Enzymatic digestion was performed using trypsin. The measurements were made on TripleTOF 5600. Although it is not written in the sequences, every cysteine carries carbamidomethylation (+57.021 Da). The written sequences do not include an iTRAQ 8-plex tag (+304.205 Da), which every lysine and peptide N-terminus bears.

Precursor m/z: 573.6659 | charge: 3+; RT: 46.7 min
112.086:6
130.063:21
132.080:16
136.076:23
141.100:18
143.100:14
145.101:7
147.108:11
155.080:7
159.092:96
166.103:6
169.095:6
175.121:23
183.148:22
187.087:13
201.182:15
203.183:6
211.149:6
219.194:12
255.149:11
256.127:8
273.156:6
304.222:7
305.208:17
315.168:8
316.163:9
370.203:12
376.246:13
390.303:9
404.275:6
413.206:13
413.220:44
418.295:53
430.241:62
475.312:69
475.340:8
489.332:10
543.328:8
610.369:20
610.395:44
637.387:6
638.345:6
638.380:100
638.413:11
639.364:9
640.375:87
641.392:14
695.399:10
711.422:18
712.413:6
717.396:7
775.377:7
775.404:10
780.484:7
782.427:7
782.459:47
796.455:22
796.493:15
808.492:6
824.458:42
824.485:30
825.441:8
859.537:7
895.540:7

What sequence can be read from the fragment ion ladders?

Precursor neutral mass is 1717.976 Da (m/z 573.6659, charge state 3+).

y ladder from the C-terminus, baseline water + proton = 19.018:
y1 175.121: +156.103 = R
y ion 430.241: +255.120 = an unresolved gap
y ion 543.328: +113.087 = L/I
y ion 640.375: +97.047 = P
y ion 711.422: +71.047 = A
y ion 782.459: +71.037 = A
y ion 895.540: +113.081 = L/I
What remains between the final y ion and the whole peptide (MH+)? 823.44 = an unresolved gap

b series | from N-terminus | start H+ (1.007):
b1 418.295: +417.288 = L/I with the terminal +304.21
b2 475.312: +57.017 = G
b3 638.380: +163.068 = Y
b4 824.458: +186.078 = W

These singly charged ions give only part of the sequence: LGYWLAAPL{255.120}R. L is written for L/I.

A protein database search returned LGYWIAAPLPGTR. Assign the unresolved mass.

255.120 Da is PGT, whose residues add up to 255.122.
The peptide's calculated mass is 1717.982 Da.

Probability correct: 0.99
Peak annotations: imm R-NH3 112.086, imm Y 136.076, int. PG 155.080, imm W 159.092, y1 175.121, int. PGT 256.127, y3-NH3 316.163, a1 390.303, y4-NH3 413.220, b1 418.295, y4 430.241, b2 475.312, y5 543.328, a3 610.395, b3 638.380, y6 640.375, y7 711.422, y8 782.459, b4 824.458, y9 895.540